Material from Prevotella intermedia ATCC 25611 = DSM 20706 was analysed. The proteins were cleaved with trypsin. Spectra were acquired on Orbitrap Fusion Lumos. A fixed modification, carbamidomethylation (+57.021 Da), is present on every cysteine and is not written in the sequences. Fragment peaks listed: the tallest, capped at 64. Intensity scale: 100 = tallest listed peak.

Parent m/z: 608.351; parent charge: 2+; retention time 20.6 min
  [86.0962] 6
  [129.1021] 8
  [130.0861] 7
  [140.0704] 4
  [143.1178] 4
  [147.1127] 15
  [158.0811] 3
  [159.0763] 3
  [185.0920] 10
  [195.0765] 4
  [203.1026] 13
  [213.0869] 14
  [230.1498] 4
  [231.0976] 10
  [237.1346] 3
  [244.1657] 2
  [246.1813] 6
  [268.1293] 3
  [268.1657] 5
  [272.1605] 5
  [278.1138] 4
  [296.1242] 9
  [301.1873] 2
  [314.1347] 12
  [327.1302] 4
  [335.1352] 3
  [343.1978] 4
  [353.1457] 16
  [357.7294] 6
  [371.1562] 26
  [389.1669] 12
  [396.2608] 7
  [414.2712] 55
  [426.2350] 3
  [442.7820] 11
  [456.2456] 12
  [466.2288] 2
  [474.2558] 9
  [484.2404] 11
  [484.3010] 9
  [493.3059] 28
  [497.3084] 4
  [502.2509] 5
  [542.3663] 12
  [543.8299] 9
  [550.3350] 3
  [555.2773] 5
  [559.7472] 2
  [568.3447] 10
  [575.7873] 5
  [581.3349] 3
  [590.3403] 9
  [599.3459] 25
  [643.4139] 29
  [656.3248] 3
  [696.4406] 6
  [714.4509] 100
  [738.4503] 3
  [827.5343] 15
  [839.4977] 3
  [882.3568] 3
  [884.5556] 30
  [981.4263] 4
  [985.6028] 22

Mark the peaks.
m/z 147.1127: y1
m/z 246.1813: y2
m/z 414.2712: y4
m/z 542.3663: y5
m/z 643.4139: y6
m/z 714.4509: y7
m/z 357.7294: y7^2+
m/z 827.5343: y8
m/z 884.5556: y9
m/z 442.7820: y9^2+
m/z 985.6028: y10
m/z 493.3059: y10^2+
m/z 543.8299: y11^2+
m/z 231.0976: b2
m/z 389.1669: b4
m/z 502.2509: b5
m/z 129.1021: y1-H2O
m/z 130.0861: y1-NH3
m/z 396.2608: y4-H2O
m/z 696.4406: y7-H2O
m/z 484.3010: y10-H2O^2+
m/z 213.0869: b2-H2O
m/z 314.1347: b3-H2O
m/z 371.1562: b4-H2O
m/z 484.2404: b5-H2O
m/z 555.2773: b6-H2O
m/z 656.3248: b7-H2O
m/z 203.1026: a2
m/z 474.2558: a5
m/z 599.3459: parent-H2O^2+
m/z 159.0763: internal TG
m/z 230.1498: internal TK
m/z 268.1657: internal PAV
m/z 272.1605: internal TGI
m/z 301.1873: internal ATK
m/z 343.1978: internal TGIA
m/z 86.0962: Imm-L/I

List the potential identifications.
ETTGIATKPAVK
Confidence: 0.99

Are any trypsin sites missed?
Zero missed sites.

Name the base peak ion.
m/z 714.4509, ion y7, the last 7 residues (ATKPAVK), charge 1+.

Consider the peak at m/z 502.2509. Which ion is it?
m/z 502.2509 represents b5, namely the first 5 residues (ETTGI), charge 1+.

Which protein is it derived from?
Uncharacterized protein (CTI18_03810, A0A2G8IAH0), residues 263 to 274; number of other genes with the same peptide: 9.